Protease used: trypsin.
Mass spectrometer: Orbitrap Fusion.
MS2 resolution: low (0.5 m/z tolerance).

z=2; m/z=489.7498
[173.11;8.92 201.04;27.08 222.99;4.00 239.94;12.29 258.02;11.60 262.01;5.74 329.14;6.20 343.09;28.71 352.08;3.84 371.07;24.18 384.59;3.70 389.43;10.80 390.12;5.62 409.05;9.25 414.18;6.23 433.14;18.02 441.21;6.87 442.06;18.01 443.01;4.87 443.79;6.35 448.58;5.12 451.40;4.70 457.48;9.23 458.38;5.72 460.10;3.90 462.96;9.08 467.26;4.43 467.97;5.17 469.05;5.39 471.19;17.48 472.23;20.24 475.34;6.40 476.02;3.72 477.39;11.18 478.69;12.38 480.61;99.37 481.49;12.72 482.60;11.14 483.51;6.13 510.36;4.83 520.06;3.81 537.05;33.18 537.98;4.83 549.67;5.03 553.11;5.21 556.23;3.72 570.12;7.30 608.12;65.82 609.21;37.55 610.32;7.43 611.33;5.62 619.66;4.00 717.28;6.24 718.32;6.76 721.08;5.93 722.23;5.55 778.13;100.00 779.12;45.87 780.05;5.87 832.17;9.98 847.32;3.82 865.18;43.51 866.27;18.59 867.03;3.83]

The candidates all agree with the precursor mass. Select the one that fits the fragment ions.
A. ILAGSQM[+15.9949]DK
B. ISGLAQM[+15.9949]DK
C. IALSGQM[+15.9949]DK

Best fit: B

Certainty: confident, 99%
Fragment ions: 173.11 = a2, 201.04 = b2, 239.94 = b3-H2O, 258.02 = b3, 262.01 = y2, 343.09 = a4, 371.07 = b4, 409.05 = y3, 433.14 = y8(2+), 442.06 = b5, 443.01 = b5 13C, 480.61 = p-H2O(2+), 520.06 = y4-NH3, 537.05 = y4, 537.98 = y4 13C, 553.11 = b6-NH3, 570.12 = b6, 608.12 = y5, 717.28 = b7, 778.13 = y7, 779.12 = y7 13C, 832.17 = b8, 847.32 = y8-H2O, 865.18 = y8, 866.27 = y8 13C